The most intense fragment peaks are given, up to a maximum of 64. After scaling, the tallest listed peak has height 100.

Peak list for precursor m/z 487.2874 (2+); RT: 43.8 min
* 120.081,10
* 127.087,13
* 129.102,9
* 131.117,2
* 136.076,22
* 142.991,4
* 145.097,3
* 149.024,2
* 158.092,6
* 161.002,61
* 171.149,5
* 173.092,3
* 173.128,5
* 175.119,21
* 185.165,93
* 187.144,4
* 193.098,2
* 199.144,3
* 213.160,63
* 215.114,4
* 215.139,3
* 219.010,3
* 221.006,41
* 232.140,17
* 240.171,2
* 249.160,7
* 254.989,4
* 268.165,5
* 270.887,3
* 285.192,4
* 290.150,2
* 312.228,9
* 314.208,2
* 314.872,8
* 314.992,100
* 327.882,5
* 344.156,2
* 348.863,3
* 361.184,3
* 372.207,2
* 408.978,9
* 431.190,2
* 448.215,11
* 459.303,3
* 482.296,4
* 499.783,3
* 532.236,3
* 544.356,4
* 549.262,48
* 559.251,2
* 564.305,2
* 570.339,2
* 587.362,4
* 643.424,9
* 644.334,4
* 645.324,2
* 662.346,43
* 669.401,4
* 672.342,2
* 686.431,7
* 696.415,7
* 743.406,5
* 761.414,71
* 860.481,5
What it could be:
1. LVVLTSEGR (near certain)
Mods: none | Monoisotopic mass: 972.5604 Da | Precursor mass error: -0.2 ppm | Backbone bonds with an ion: 8 of 8 | Protein: RCR-type E3 ubiquitin transferase (PTSG_11546, F2TVK2) | Observed mass: 972.560 Da | Order taken from the database: none
Interpreted peaks:
y1-NH3: 158.09
internal VV-CO: 171.15
y1: 175.12
a2: 185.17
internal LT-CO: 187.14
internal VV: 199.14
b2: 213.16
y2-NH3: 215.11
internal LT: 215.14
y2: 232.14
b3: 312.23
internal VLT: 314.21
y3-NH3: 344.16
y3: 361.18
y7-H2O^2: 372.21
y4-NH3: 431.19
y4: 448.22
y5-NH3: 532.24
y5: 549.26
y6-H2O: 644.33
y6-NH3: 645.32
y6: 662.35
y7-H2O: 743.41
y7: 761.41
y8: 860.48

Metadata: Proteins were subjected to digestion with trypsin.